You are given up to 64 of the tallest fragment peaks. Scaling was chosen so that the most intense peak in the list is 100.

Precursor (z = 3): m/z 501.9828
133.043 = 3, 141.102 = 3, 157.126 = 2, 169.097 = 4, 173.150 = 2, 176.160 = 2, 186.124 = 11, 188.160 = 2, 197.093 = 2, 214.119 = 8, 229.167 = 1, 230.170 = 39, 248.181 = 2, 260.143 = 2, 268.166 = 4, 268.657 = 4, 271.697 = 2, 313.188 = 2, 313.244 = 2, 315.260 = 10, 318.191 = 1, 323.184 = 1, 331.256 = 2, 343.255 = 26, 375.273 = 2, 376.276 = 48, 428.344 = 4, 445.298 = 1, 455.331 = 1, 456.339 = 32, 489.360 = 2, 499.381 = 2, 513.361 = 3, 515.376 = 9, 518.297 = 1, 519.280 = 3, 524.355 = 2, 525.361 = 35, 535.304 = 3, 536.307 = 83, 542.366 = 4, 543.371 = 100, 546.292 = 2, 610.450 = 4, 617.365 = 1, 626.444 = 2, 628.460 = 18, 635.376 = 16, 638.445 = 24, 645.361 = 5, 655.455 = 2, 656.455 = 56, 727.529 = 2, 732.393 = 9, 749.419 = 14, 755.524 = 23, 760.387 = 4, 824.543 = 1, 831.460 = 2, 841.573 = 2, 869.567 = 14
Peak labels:
376.276 → y1 +K[+229.1629]
536.307 → y2 +C[+57.0215]
268.657 → y2++
635.376 → y3 +V
318.191 → y3++
749.419 → y4 +N
343.255 → b1 +[+229.1629]-L
456.339 → b2 +L
543.371 → b3 +S
656.455 → b4 +I
755.524 → b5 +V
869.567 → b6 +N
518.297 → y2-H2O
519.280 → y2-NH3
260.143 → y2-NH3++
617.365 → y3-H2O
732.393 → y4-NH3
831.460 → y5-NH3
525.361 → b3-H2O
638.445 → b4-H2O
315.260 → a1
428.344 → a2
515.376 → a3
628.460 → a4
727.529 → a5
841.573 → a6
186.124 → internal-VN-CO
214.119 → internal-VN
313.188 → internal-VNV
133.043 → immonium C(cam)
230.170 → cleaved tag
Top hit: [+229.1629]-LLSIVNVC[+57.0215]K[+229.1629]
Reliability: 99%
Next best: none in contention
PTMs: a TMT 6/10/11-plex tag on the N-terminus, carbamidomethylation on C8 and a TMT 6/10/11-plex tag on K9
Chemical formula: C62[13C]8H124N14[15N]2O17S
Matched intensity: 89%
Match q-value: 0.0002
Protein's organism: Homo sapiens
Order taken from the database: none

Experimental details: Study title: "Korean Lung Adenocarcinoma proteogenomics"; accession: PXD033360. The sample comes from Homo sapiens. The sample: material: lung tissue; clinical group: never-smoker lung adenocarcinoma without EGFR or ALK alteration; extract: tryptic peptides, high-pH reversed-phase fraction, global proteome; fraction: 10. Enzyme: trypsin. The peptide ions were fragmented by HCD; the mass spectrometer was Q Exactive.